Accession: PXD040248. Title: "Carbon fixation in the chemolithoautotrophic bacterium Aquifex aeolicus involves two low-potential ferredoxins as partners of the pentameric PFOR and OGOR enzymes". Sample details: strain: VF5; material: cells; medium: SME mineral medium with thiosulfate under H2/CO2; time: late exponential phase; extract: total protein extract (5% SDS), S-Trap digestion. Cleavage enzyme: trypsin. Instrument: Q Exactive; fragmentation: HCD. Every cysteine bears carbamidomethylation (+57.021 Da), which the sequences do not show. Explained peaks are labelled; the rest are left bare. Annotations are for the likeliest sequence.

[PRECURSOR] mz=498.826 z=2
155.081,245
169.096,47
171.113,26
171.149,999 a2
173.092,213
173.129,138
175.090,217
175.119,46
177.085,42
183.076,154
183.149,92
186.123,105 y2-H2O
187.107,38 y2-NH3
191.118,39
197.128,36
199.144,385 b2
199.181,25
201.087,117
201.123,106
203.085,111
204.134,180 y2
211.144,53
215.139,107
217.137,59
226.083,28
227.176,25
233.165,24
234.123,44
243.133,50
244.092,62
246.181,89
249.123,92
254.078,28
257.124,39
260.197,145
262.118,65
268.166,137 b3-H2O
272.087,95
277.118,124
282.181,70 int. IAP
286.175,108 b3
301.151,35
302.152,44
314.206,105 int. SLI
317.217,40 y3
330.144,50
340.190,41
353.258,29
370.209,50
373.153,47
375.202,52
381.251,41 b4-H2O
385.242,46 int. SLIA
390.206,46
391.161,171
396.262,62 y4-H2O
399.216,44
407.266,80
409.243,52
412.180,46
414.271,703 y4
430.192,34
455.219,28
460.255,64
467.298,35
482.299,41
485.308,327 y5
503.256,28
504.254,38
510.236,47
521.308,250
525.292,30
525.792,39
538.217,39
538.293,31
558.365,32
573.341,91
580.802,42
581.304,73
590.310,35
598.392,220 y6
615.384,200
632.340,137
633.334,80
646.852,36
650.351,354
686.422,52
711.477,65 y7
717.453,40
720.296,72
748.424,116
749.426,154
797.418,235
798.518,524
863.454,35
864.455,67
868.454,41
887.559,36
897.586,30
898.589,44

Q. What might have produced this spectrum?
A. VVSLIAPIGK
Assignment confidence: secure, 99%

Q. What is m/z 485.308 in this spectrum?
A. The identity of the m/z 485.308 peak is y5: the last 5 residues (APIGK), charge 1+.

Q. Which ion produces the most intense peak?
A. The peak at m/z 171.149 is a2: the first 2 residues (VV), charge 1+, minus CO.

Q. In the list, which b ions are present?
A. b2 and b3.